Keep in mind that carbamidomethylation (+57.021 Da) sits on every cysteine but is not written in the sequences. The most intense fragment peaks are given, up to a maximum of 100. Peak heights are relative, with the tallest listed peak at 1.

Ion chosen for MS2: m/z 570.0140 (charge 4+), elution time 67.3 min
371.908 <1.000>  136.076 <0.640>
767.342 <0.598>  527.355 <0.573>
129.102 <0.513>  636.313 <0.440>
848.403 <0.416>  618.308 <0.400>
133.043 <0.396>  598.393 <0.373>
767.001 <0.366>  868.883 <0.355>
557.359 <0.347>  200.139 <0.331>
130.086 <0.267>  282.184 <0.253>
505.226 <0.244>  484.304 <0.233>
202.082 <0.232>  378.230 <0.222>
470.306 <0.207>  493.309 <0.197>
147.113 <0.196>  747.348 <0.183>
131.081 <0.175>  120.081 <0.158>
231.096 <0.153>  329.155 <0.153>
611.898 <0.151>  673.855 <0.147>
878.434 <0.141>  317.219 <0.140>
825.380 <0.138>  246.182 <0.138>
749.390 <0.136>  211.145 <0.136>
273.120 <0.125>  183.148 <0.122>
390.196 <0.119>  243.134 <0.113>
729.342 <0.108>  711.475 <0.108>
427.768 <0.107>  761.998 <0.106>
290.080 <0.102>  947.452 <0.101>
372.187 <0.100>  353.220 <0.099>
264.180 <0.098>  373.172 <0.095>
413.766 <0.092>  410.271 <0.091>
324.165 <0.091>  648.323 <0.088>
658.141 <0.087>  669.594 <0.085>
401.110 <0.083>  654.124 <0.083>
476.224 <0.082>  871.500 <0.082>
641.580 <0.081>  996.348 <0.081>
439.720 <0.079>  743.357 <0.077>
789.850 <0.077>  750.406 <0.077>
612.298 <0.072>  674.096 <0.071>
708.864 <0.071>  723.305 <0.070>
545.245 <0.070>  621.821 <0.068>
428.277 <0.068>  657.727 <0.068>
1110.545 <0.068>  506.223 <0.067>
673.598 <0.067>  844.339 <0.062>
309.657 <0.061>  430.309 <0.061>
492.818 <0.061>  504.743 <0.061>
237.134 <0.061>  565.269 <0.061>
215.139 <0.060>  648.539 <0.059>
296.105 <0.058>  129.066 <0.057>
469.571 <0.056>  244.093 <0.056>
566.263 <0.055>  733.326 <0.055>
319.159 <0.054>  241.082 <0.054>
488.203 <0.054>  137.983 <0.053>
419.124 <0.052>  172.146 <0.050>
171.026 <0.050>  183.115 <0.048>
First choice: VHSPSGALEECYVTEIDQDK
Match confidence: confident, 99%
Also possible: none
Modified residues: only the fixed ones
Formula: C96H149N25O37S
Error: +0.1 ppm
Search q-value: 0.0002
Protein: Filamin-A (FLNA, P21333)
Protein positions: 2368-2387
Species: Homo sapiens
Fragment annotation:
* 147.11 = y_1
* 390.20 = y_3
* 505.23 = y_4
* 618.31 = y_5
* 309.66 = y_5 2+
* 747.35 = y_6
* 848.40 = y_7
* 947.45 = y_8
* 545.25 = y_19 4+
* 237.13 = b_2
* 324.17 = b_3
* 565.27 = b_6
* 636.31 = b_7
* 749.39 = b_8
* 878.43 = b_9
* 439.72 = b_9 2+
* 129.10 = y_1-H2O
* 130.09 = y_1-NH3
* 372.19 = y_3-H2O
* 373.17 = y_3-NH3
* 488.20 = y_4-NH3
* 729.34 = y_6-H2O
* 401.11 = int(EEC-H2O)
* 419.12 = int(EEC)
* 133.04 = immonium C(cam)
* 136.08 = immonium Y

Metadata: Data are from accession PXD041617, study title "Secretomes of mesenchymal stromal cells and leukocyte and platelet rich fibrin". The sample analysed here came from Homo sapiens. The sample: material: L-PRF conditioned medium; extract: conditioned medium, 3 kDa ultrafiltration. Protease used: trypsin. Run on LTQ Orbitrap Elite, fragmented with HCD.